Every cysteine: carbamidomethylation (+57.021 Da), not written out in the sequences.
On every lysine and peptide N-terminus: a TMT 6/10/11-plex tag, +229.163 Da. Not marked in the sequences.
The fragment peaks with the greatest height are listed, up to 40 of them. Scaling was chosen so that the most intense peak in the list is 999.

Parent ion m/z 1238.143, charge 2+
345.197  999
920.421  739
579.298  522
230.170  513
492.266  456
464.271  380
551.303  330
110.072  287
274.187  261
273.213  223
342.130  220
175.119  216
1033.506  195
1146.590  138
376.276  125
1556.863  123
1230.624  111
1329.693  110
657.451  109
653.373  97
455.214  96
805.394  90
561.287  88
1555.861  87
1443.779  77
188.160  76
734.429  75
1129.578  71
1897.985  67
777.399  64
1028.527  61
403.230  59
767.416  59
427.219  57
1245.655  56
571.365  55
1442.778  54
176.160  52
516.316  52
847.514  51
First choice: DFSPEDIIVTTFNNHIEVR [firm]
Mods: only the fixed ones
Formula: C108[13C]4H172N27[15N]O35
Theoretical neutral mass: 2474.2644 Da
Measured neutral mass: 2474.271 Da
Residues whose order the peaks leave open: P4-E5, F12-N13
Assigned peaks: {"b1": 345.197, "b6": 920.421, "b3": 579.298, "cleaved tag": 230.170, "b2": 492.266, "a2": 464.271, "a3": 551.303, "imm(H)": 110.072, "y2": 274.187, "int(PED)": 342.130, "y1": 175.119, "b7": 1033.506, "b8": 1146.590, "y13 iso1": 1556.863, "y10": 1230.624, "y11": 1329.693, "y5": 653.373, "int(PEDI)": 455.214, "b5": 805.394, "b3-H2O": 561.287, "y13": 1555.861, "y12 iso1": 1443.779, "y9": 1129.578, "a5": 777.399, "y8": 1028.527, "y3": 403.230, "y6": 767.416, "b9": 1245.655, "y12": 1442.778, "y4": 516.316}

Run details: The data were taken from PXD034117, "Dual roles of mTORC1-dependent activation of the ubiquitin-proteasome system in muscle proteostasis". The sample derives from Mus musculus. Sample conditions: material: skeletal muscle. The protease used was trypsin. Data were collected on Q Exactive HF.